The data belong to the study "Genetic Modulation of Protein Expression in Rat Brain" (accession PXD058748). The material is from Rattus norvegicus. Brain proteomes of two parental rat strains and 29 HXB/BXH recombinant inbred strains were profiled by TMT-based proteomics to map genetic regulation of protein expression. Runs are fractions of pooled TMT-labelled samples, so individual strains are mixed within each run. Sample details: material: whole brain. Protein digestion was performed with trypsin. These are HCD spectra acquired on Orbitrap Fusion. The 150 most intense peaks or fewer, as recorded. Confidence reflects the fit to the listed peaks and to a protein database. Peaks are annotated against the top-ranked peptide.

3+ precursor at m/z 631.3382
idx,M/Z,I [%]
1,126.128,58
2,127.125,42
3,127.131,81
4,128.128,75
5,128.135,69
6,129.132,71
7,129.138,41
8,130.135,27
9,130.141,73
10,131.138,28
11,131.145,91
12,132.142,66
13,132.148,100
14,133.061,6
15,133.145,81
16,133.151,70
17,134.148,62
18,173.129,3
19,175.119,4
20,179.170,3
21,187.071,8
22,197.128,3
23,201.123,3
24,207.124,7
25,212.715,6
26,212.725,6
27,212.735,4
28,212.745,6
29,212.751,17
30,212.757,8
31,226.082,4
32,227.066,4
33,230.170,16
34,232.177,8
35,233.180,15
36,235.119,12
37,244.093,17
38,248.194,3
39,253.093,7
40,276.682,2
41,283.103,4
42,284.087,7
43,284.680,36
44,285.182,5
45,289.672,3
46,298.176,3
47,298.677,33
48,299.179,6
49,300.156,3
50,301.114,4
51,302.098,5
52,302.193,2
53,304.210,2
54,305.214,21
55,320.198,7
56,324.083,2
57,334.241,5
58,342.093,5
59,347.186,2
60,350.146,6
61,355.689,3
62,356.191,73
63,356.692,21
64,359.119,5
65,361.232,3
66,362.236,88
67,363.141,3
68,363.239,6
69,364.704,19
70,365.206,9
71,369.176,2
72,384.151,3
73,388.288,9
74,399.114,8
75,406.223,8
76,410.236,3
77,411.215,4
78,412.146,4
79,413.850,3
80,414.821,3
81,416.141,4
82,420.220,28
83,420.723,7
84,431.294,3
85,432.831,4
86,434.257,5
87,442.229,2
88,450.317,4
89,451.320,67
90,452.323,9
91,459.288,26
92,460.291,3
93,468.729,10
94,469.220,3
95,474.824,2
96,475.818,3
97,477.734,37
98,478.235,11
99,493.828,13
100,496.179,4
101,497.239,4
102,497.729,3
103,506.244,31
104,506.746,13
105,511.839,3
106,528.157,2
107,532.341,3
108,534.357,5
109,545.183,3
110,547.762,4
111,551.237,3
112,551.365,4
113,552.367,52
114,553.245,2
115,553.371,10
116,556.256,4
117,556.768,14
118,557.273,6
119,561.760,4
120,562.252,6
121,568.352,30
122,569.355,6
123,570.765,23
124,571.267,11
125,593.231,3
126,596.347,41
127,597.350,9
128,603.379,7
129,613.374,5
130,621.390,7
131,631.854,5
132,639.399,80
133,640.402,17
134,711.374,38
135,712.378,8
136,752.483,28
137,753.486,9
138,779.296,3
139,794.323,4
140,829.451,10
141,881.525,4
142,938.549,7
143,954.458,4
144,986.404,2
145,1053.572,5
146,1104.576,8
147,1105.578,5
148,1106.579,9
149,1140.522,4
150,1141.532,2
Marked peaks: reporter ion (126.128); reporter ion (127.125); reporter ion (127.131); reporter ion (128.128); reporter ion (128.135); reporter ion (129.132); reporter ion (129.138); reporter ion (130.135); reporter ion (130.141); reporter ion (131.138); reporter ion (131.145); reporter ion (132.142); reporter ion (132.148); reporter ion (133.145); reporter ion (133.151); reporter ion (134.148); int LS-CO (173.129); int GE (187.071); int LS (201.123); int PH-CO (207.124); int PH (235.119); int DQ (244.093); int HD (253.093); int DGE-H2O (284.087); b3-H2O++ (289.672); b3++ (298.677); b3++ iso1 (299.179); int GEL (300.156); int QDG (301.114); int DGE (302.098); whole tag (305.214); a1 (334.241); b4-H2O++ (347.186); int PHD (350.146); b4++ (356.191); b4++ iso1 (356.692); int DQD (359.119); b1 (362.236); b1 iso1 (363.239); b5-H2O++ (411.215); int DQDG (416.141); b5++ (420.220); b5++ iso1 (420.723); a2 (431.294); y1 (451.320); y1 iso1 (452.323); b2 (459.288); b2 iso1 (460.291); b6-H2O++ (468.729); b6-NH3++ (469.220); b6++ (477.734); b6++ iso1 (478.235); int HDQD (496.179); b7-H2O++ (497.239); b7-NH3++ (497.729); b7++ (506.244); b7++ iso1 (506.746); y2-H2O (534.357); y2 (552.367); y2 iso1 (553.371); b8-H2O++ (561.760); b8-NH3++ (562.252); a3 (568.352); a3 iso1 (569.355); b8++ (570.765); b8++ iso1 (571.267); int PHDQD (593.231); b3 (596.347); b3 iso1 (597.350); y3-H2O (621.390); y3 (639.399); y3 iso1 (640.402); b4 (711.374); b4 iso1 (712.378); y4 (752.483); y4 iso1 (753.486); y5 (881.525); y6 (938.549); b6 (954.458); y7 (1053.572); b8 (1140.522); b8 iso1 (1141.532)
Rank 1: (tmtpro)-GPHDQDGELSTK(tmtpro)
Posterior probability: 0.99
Other contenders: -
Modifications: a TMTpro tag on the N-terminus and a TMTpro tag on K12
Theoretical neutral mass: 1890.9933 Da
Precursor error: -0.3 ppm
Backbone bonds with an ion: 11 of 11